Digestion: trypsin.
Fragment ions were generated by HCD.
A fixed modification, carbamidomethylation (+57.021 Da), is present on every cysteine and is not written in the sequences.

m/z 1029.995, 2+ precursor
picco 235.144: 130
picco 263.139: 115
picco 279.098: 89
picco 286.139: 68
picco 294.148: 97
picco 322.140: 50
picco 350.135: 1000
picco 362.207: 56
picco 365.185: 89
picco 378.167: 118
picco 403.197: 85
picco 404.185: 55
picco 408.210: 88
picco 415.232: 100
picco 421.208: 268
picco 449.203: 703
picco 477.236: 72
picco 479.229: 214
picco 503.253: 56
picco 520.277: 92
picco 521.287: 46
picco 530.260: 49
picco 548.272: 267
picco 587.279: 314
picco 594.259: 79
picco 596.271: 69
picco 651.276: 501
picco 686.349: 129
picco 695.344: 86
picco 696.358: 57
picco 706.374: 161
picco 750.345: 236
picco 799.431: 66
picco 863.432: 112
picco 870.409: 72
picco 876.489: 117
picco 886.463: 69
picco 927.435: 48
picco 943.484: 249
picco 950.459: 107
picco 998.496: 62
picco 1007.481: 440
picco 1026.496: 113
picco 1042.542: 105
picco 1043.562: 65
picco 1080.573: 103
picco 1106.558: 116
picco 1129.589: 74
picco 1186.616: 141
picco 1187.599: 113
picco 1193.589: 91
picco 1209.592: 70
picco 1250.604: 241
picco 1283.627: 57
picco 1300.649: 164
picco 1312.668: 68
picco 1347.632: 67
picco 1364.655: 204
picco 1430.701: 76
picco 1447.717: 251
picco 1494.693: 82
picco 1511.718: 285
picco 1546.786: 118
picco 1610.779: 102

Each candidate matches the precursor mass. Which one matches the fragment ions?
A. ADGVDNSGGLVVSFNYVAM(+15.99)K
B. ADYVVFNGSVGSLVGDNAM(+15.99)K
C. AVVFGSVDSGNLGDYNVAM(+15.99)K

B (ADYVVFNGSVGSLVGDNAM(+15.99)K). The b and y ion matches total 2 for A, 19 for B and 3 for C.

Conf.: 0.99
Annotated peaks: {"b3": 350.135, "b4": 449.203, "y6": 651.276, "y10": 1007.481, "y6-CH4SO": 587.279, "y15": 1511.718, "a4": 421.208, "b5": 548.272, "b15-H2O": 1447.717, "y10-CH4SO": 943.484, "y13": 1250.604, "y7": 750.345, "y4": 479.229, "y14": 1364.655, "y14-CH4SO": 1300.649, "YV-CO internal": 235.144, "y7-CH4SO": 686.349, "DYV internal": 378.167, "y16-CH4SO": 1546.786, "y11": 1106.558, "YV internal": 263.139, "y8": 863.432, "y9": 950.459, "y16": 1610.779, "y4-CH4SO": 415.232, "y2": 294.148, "a5": 520.277, "y12": 1193.589, "y3": 365.185, "DY internal": 279.098, "b6": 695.344, "y15-NH3": 1494.693, "y5": 594.259, "y12-CH4SO": 1129.589, "DYVV internal": 477.236, "y9-CH4SO": 886.463, "y14-NH3": 1347.632, "y8-CH4SO": 799.431, "YVV internal": 362.207, "a3": 322.140, "b5-H2O": 530.260}